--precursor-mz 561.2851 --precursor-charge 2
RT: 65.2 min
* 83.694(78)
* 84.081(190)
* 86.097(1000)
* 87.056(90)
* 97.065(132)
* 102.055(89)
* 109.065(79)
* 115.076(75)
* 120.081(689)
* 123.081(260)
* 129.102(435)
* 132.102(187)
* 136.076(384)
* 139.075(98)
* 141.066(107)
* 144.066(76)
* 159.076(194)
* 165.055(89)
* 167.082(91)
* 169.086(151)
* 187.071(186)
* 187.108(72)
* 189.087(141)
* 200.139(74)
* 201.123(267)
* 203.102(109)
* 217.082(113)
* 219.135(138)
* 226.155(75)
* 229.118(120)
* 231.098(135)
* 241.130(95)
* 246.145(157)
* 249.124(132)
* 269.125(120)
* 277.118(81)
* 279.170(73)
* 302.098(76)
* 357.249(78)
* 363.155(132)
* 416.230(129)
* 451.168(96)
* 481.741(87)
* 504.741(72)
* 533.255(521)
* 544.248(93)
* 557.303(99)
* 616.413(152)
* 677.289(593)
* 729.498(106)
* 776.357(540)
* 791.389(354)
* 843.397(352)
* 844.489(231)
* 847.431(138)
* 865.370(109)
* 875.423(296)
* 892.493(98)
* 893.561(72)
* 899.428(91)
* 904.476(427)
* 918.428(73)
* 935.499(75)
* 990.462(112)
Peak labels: 132.102 = y1 +I, 279.170 = y2 +F, 416.230 = y3 +H, 935.499 = y7, 187.071 = b2 +GE, 302.098 = b3 +D, 843.397 = b7, 990.462 = b8 +F, 159.076 = a2, 84.081 = imm K-NH3, 86.097 = imm L/I, 102.055 = imm E, 120.081 = imm F, 136.076 = imm Y
Match: GEDYKLHFI
Reliability: very strong
Chemical formula: C53H76N12O15
Backbone bonds with an ion: 5 of 8
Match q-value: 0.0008
Measured neutral mass: 1120.556 Da
Residues whose order the peaks leave open: G1-E2, Y4-L6

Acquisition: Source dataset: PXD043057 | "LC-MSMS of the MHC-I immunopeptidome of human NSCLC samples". The specimen is from Homo sapiens. Experimental condition: material: lung tumor tissue; clinical group: non-small cell lung carcinoma; extract: MHC class I immunoprecipitation (W6/32), eluted peptides. These are peptides measured without any protease digest. The instrument in this experiment was orbitrap.